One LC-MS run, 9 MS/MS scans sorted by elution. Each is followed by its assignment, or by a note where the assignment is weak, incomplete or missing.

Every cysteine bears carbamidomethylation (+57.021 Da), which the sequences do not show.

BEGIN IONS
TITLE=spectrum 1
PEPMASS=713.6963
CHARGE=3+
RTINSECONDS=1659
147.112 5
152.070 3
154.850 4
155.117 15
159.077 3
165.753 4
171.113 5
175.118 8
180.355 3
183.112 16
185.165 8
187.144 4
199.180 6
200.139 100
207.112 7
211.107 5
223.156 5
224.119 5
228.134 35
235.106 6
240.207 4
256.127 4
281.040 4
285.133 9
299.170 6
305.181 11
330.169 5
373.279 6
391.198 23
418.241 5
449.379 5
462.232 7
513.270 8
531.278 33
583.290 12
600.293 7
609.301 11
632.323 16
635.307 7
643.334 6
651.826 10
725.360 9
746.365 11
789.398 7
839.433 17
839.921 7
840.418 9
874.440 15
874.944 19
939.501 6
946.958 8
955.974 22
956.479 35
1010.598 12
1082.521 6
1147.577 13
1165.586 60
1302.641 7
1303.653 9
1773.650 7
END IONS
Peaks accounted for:
ion	m/z
y1 +K	147.112
y3 +GT	305.181
y5 +PE	531.278
y6 +T	632.323
y8 +AH	840.418
y11 +PEV	1165.586
y11^2+	583.290
y12 +H	1302.641
y12^2+	651.826
y13^2+ +F	725.360
y14^2+ +Q	789.398
y16^2+ +AV	874.440
y17^2+ +Y	955.974
b2 +NL	228.134
b3 +Y	391.198
b4 +A	462.232
b10^2+	600.293
y5-H2O	513.270
y11-H2O	1147.577
y17-H2O^2+	946.958
b2-NH3	211.107
a2	200.139
internal GT	159.077
internal AV	171.113
internal YA-CO	207.112
internal YA	235.106
internal FH	285.133
internal AVQ	299.170
y16^2+ 13C	874.944
y17^2+ 13C	956.479
y12 13C	1303.653
Interpretation: NLYAVQFHPEVAHTPEGTK at M+1 - 99%
Modified residues: none
Intensity explained: 72%
Taxon: Pseudoramibacter alactolyticus

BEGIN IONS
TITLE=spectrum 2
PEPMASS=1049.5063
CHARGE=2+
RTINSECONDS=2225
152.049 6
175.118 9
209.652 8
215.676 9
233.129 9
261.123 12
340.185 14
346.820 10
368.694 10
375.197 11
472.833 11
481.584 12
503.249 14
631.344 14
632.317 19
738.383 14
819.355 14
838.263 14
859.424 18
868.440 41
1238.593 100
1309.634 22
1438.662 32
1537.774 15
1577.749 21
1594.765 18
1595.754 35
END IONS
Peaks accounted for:
ion	m/z
y1 +R	175.118
y3 +AE	375.197
y5 +AW	632.317
y7 +HV	868.440
y11	1238.593
y12 +A	1309.634
y13 +E	1438.662
y15 +GV	1594.765
b2 +YP	261.123
b4 +LE	503.249
b8	859.424
y15-NH3	1577.749
a2	233.129
internal PLE	340.185
Interpretation: YPLEGVEAPSADHVAWAER at M+1 - 99%
Modified residues: none
Intensity explained: 67%
Taxon: Pseudoramibacter alactolyticus

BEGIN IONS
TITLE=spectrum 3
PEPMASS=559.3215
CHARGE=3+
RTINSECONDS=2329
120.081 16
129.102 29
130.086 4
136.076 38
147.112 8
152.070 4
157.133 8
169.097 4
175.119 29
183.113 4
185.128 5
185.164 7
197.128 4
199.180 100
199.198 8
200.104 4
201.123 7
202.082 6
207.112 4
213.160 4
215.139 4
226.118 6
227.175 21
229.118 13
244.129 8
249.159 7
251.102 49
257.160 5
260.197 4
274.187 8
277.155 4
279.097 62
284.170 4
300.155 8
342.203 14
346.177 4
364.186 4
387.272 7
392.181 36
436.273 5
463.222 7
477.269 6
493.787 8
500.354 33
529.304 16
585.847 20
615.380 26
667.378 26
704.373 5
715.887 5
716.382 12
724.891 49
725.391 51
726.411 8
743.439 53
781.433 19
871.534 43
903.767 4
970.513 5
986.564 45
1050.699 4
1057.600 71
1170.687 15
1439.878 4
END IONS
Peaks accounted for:
ion	m/z
y1 +R	175.119
y2 +V	274.187
y3 +I	387.272
y4 +L	500.354
y5 +D	615.380
y6 +Q	743.439
y7 +K	871.534
y7^2+	436.273
y8 +D	986.564
y8^2+	493.787
y9 +A	1057.600
y9^2+	529.304
y10 +L	1170.687
y10^2+	585.847
y11^2+ +Y	667.378
y12^2+ +D	724.891
y13^2+ +I	781.433
b2 +II	227.175
b3 +D	342.203
y2-NH3	257.160
y6-NH3	726.411
y12-H2O^2+	715.887
y12-NH3^2+	716.382
a2	199.180
internal LA-CO	157.133
internal LA	185.128
internal IV-CO	185.164
internal ID-CO	201.123
internal IV	213.160
internal ID	229.118
internal DK	244.129
internal YL-CO	249.159
internal DY-CO	251.102
internal YL	277.155
internal DY	279.097
internal LAD	300.155
internal IDY	392.181
internal DYLA	463.222
imm Y	136.076
y12^2+ 13C	725.391
Interpretation: IIDYLADKQDLIVR at M+1 - 99%
Modified residues: none
Intensity explained: 86%
Taxon: Pseudoramibacter alactolyticus

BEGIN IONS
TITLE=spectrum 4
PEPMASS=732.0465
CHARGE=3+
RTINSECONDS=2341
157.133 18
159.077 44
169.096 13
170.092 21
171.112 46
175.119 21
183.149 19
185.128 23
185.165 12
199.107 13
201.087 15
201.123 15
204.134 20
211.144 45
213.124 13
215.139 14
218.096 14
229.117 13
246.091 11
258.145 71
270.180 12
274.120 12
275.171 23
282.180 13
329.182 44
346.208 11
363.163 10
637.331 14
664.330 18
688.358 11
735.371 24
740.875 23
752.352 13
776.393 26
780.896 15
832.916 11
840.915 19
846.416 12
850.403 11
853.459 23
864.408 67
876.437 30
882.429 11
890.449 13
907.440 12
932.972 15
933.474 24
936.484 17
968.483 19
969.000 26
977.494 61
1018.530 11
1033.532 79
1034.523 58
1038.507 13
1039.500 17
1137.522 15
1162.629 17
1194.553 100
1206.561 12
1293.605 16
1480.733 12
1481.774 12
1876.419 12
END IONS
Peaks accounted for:
ion	m/z
y2 +GK	204.134
y3 +A	275.171
y4 +A	346.208
y6 +YQ	637.331
y7 +D	752.352
y9 +LA	936.484
y10 +P	1033.532
y14	1480.733
y14^2+	740.875
y15^2+ +A	776.393
y16^2+ +E	840.915
y17^2+ +A	876.437
y18^2+ +L	932.972
b2 +SA	159.077
b3 +V	258.145
b4 +A	329.182
internal PLA	282.180
internal YQA	363.163
y18^2+ 13C	933.474
Interpretation: SAVALAEAN[Deamidated]GFKPLADYQAAGK at M+1 - 90%
Modified residues: deamidation on N9
Intensity explained: 34%
Taxon: Pseudoramibacter alactolyticus

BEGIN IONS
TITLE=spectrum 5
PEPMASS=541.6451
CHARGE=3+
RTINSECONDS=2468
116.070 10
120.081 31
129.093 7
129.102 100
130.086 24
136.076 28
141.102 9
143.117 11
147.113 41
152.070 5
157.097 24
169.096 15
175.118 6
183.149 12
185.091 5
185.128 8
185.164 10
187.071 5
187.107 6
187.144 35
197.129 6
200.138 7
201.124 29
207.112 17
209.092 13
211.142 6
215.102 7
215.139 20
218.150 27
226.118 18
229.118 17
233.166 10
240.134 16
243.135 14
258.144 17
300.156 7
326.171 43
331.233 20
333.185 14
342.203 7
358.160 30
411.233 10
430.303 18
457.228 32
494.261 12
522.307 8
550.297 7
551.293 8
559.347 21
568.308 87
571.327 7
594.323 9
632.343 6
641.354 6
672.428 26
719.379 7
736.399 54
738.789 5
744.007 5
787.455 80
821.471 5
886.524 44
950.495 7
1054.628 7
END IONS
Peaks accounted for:
ion	m/z
y1 +K	147.113
y2 +A	218.150
y3 +L	331.233
y4 +V	430.303
y5 +E	559.347
y6 +L	672.428
y7 +D	787.455
y8 +V	886.524
b5	568.308
b6^2+ +P	333.185
b7 +A	736.399
b9 +VD	950.495
y1-H2O	129.102
y1-NH3	130.086
y2-H2O	200.138
y2-NH3	201.124
b2-NH3	226.118
b5-H2O	550.297
b7-NH3	719.379
internal PA-CO	141.102
internal PA	169.096
internal PL-CO	183.149
internal LA	185.128
internal VD-CO	187.107
internal PL	211.142
internal VD	215.102
internal LE-CO	215.139
internal LD	229.118
internal LE	243.135
internal PLD	326.171
internal LEV	342.203
internal DLE	358.160
internal VDLE	457.228
internal PLDPA	494.261
Interpretation: NKPLDPAVDLEVLAK at M+1 - 99%
Modified residues: none
Intensity explained: 72%
Taxon: Pseudoramibacter alactolyticus

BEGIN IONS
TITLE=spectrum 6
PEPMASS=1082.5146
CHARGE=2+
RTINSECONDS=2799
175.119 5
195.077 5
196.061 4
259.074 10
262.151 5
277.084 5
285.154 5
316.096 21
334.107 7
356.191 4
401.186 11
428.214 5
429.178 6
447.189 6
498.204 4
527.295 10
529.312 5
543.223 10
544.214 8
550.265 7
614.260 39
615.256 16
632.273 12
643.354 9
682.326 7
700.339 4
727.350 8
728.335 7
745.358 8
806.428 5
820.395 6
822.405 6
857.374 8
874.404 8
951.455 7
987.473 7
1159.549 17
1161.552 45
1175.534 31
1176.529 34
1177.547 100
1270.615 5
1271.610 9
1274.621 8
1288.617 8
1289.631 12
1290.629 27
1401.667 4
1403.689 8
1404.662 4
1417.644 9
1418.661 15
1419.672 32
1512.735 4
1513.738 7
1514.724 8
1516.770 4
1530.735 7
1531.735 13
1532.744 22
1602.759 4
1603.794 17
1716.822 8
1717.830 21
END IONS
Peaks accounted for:
ion	m/z
y1 +R	175.119
y2 +S	262.151
y8	822.405
y9 +E	951.455
y11 +PE	1177.547
y12 +I	1290.629
y13 +E	1419.672
y14 +L	1532.744
y15 +A	1603.794
y16 +N	1717.830
b2 +EM[Oxidation]	277.084
b3 +G	334.107
b4 +L	447.189
b6 +NA	632.273
b7 +L	745.358
b8 +E	874.404
b9 +I	987.473
y5-H2O	527.295
y11-H2O	1159.549
y13-H2O	1401.667
y14-H2O	1514.724
b2-H2O	259.074
b3-H2O	316.096
b4-H2O	429.178
b5-H2O	543.223
b5-NH3	544.214
b6-H2O	614.260
b7-H2O	727.350
b7-NH3	728.335
b8-NH3	857.374
internal GLN	285.154
internal GLNA	356.191
internal NALE	428.214
Interpretation: EM[Oxidation]GLNALEIPEEYGGP[Oxidation]GLSR - 45% / EM[Oxidation]GLNALEIP[Oxidation]EEYGGPGLSR - 10%

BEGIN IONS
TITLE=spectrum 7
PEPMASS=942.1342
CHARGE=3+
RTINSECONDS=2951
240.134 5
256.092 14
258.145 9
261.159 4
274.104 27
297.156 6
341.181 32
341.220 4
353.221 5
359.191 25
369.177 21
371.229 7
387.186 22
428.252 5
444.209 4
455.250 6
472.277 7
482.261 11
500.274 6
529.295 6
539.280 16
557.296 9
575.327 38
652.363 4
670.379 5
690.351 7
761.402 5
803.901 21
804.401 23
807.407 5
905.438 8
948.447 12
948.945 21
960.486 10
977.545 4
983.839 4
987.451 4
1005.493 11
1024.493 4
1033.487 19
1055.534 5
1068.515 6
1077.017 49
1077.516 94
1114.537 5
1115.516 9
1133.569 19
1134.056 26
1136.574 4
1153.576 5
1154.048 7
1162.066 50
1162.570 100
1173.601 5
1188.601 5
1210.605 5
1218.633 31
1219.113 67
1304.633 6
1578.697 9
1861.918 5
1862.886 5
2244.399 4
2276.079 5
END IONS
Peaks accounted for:
ion	m/z
y5	575.327
y6 +D	690.351
y7 +A	761.402
y9 +QA	960.486
y11 +VE	1188.601
y14^2+ +FRD	803.901
y17^2+ +SSD	948.447
y19^2+ +GI	1033.487
y20^2+ +S	1077.017
y21^2+ +I	1133.569
y22^2+ +G	1162.066
y23^2+ +L	1218.633
b3 +ESG	274.104
b4 +I	387.186
b5 +L	500.274
b6 +G	557.296
b7 +I	670.379
b18	1862.886
y19-H2O^2+	1024.493
y20-NH3^2+	1068.515
y22-NH3^2+	1153.576
b3-H2O	256.092
b4-H2O	369.177
b5-H2O	482.261
b6-H2O	539.280
b7-H2O	652.363
b22-H2O^2+	1115.516
a4	359.191
a5	472.277
a6	529.295
internal SGI-H2O	240.134
internal SGI	258.145
internal GILG	341.220
internal SGIL	371.229
y14^2+ 13C	804.401
y17^2+ 13C	948.945
y20^2+ 13C	1077.516
y22^2+ 13C	1162.570
Interpretation: ESGILGISGISSDFRDVEQAADTGNKR at M+2 - 98%
Modified residues: none
Intensity explained: 75%
Taxon: Pseudoramibacter alactolyticus

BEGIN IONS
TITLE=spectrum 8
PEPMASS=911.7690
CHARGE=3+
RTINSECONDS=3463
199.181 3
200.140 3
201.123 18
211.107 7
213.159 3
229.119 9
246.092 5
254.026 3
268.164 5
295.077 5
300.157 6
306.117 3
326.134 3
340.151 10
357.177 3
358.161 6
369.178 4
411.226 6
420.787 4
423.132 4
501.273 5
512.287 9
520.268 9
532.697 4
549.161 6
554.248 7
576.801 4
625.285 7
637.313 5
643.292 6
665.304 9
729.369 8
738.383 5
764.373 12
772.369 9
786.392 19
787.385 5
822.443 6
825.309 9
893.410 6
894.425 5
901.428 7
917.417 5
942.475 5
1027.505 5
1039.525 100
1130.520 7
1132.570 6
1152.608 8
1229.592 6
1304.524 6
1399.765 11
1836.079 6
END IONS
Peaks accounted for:
ion	m/z
y4	512.287
y6 +ME	772.369
y8 +GI	942.475
y9 +P	1039.525
y9^2+	520.268
y10 +I	1152.608
y10^2+	576.801
b2 +EV	229.119
b3 +E	358.161
b6 +VDA	643.292
b12	1304.524
b2-H2O	211.107
b3-H2O	340.151
b5-H2O	554.248
b6-H2O	625.285
a2	201.123
internal IPG	268.164
internal DAI	300.157
internal PGIMEH	665.304
Interpretation: EVEVDAICDGTDYLIPGIMEHVEK at M+1 - 90%
Modified residues: only the fixed ones
Intensity explained: 55%
Taxon: Pseudoramibacter alactolyticus

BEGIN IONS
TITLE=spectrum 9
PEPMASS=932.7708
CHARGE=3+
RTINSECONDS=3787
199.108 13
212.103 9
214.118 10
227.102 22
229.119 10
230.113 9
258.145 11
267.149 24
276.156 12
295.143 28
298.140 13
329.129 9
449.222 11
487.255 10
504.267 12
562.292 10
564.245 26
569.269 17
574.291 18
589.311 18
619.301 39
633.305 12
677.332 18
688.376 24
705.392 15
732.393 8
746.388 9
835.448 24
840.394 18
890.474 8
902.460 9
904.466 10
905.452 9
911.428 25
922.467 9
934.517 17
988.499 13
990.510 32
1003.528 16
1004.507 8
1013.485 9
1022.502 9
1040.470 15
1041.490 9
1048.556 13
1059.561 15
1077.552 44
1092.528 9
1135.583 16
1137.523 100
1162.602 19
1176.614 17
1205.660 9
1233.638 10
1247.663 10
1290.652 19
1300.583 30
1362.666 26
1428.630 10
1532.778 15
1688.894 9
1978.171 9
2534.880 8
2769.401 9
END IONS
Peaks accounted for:
ion	m/z
y2 +EK	276.156
y4 +CQ	564.245
y5 +L	677.332
y6 +Y	840.394
y7 +A	911.428
y8 +E	1040.470
y9 +P	1137.523
y9^2+	569.269
y10 +Y	1300.583
y11 +Q	1428.630
b2 +FF	295.143
b9	922.467
b11 +VN	1135.583
y2-H2O	258.145
b4-H2O	449.222
b9-H2O	904.466
b10-H2O	1003.528
a2	267.149
internal PEA	298.140
internal PEAYL	574.291
Interpretation: FFATIGGDLVNMTQYPEAYLCQEK at M+1 - 70% / FFATIGGDLVN[Deamidated]MTQYPEAYLCQEK - 20% / FFATIGGDLVNMTQ[Deamidated]YPEAYLCQEK - 5%
Taxon: Pseudoramibacter alactolyticus

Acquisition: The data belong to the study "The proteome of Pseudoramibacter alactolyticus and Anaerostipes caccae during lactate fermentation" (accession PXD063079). Species listed for the study: Anaerostipes caccae and Pseudoramibacter alactolyticus. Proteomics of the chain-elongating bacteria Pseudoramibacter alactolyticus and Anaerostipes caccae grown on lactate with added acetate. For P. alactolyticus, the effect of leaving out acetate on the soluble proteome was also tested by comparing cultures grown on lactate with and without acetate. The sample: material: cells; time: mid-exponential phase. The digest was prepared with trypsin. How were the spectra acquired? On Q Exactive, using HCD.